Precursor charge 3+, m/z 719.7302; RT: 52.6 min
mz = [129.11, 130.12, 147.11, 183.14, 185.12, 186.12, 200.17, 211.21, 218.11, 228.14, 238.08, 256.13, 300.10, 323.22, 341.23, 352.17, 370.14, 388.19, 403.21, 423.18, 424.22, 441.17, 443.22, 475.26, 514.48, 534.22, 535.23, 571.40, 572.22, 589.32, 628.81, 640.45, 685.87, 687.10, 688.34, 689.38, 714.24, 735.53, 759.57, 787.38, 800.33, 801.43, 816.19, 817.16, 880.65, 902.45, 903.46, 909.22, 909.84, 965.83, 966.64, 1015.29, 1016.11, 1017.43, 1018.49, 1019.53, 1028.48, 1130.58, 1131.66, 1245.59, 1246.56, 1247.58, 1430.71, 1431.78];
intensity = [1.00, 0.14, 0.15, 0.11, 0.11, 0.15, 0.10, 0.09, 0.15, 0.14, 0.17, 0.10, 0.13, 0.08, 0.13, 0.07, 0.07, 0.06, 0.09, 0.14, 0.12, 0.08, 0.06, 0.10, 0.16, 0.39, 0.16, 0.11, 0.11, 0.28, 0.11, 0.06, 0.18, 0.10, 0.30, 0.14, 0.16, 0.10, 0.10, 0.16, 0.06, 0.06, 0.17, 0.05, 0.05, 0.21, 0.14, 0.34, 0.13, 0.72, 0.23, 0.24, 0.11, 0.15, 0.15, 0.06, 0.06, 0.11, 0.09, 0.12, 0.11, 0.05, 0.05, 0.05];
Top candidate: KVIGELSGKDLDDVVNSGLAK (prob. 99%)
Chemical formula: C93H161N25O33 | Mass error: -0.0 ppm | Measured neutral mass: 2156.169 Da | Order not shown by the fragments: G8-K9, G18-L19
Marked peaks: 129.11: y1-H2O, 147.11: y1, 211.21: b2-NH3, 218.11: y2, 228.14: b2, 238.08: y5++, 323.22: b3-H2O, 341.23: b3, 388.19: y4, 475.26: y5, 514.48: b10++, 589.32: y6, 628.81: b12++, 640.45: b6, 685.87: b13++, 688.34: y7, 689.38: y7 isotope, 735.53: b14++, 759.57: y15++, 787.38: y8, 816.19: y16++, 880.65: y17++, 902.45: y9, 903.46: y9 isotope, 909.22: y18++, 965.83: y19++, 1015.29: y20++, 1017.43: y10, 1130.58: y11, 1131.66: y11 isotope, 1245.59: y12, 1246.56: y12 isotope, 1430.71: y14, 1431.78: y14 isotope

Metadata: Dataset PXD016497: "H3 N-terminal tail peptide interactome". The sample originates from Xenopus laevis. Streptavidin beads carrying biotinylated H3.3 tail peptides incubated with interphase or mitotic egg extracts, washed, on-bead trypsin/LysC digestion, C18 StageTip desalting; RSLCnano nanoLC coupled to an Orbitrap Fusion Tribrid; Sequest HF search (Proteome Discoverer). Sample conditions: material: egg extract; extract: biotinylated H3.3 N-terminal tail peptide pull-down, streptavidin beads. For digestion, trypsin was used. Fragmentation type: HCD. Fragment m/z values are accurate only to about 0.5.